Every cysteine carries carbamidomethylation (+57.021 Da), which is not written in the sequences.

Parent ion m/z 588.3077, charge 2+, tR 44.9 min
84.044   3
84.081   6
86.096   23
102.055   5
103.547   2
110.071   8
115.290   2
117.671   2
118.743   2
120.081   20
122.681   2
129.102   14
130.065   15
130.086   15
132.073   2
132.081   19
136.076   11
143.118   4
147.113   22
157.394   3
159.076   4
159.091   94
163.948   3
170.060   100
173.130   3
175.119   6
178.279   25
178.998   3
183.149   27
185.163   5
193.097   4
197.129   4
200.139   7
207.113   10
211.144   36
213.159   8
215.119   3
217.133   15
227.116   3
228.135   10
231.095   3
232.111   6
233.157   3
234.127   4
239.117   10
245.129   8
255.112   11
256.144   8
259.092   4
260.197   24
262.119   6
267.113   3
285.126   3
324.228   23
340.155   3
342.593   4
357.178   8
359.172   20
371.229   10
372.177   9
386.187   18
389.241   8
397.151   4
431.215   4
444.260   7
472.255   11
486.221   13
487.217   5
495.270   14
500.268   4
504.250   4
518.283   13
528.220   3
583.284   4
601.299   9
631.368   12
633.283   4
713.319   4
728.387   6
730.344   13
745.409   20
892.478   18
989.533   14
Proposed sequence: WPFNLEEIK (confidence 99%)
Molecular formula: C57H82N12O15; Calculated mass: 1174.6023 Da; Intensity explained: 48%; Protein match: Ribonuclease T2 (RNASET2, O00584); Position in protein: 79-87; Cleavage: one end was not made by the enzyme
Fragment annotation: imm. W 159.09; y2 260.20; imm. L/I 86.10; y1 147.11; y6 745.41; internal-PFN 359.17; imm. F 120.08; y7 892.48; y1-NH3 130.09; y1-H2O 129.10; y8²⁺ 495.27; y8 989.53; internal-PFNLEE 730.34; y4 518.28; internal-NLEE 486.22; y5 631.37; internal-PFNL 472.26; y3-H2O 371.23; internal-PFNLE 601.30; internal-LEE 372.18; y3 389.24; a2 256.14; internal-NLE 357.18; imm. K-NH3 84.08; y6-NH3 728.39; imm. E 102.06; internal-FNLE 504.25; y4-H2O 500.27; imm. E-H2O 84.04; b4-NH3 528.22

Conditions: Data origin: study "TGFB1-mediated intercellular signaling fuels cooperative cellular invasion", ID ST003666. Sample organism: Homo sapiens. Recorded for this sample: material: conditioned medium; strain: follower subpopulation. The digesting enzyme was trypsin. Measured on Thermo Orbitrap Fusion Lumos Tribrid (HCD).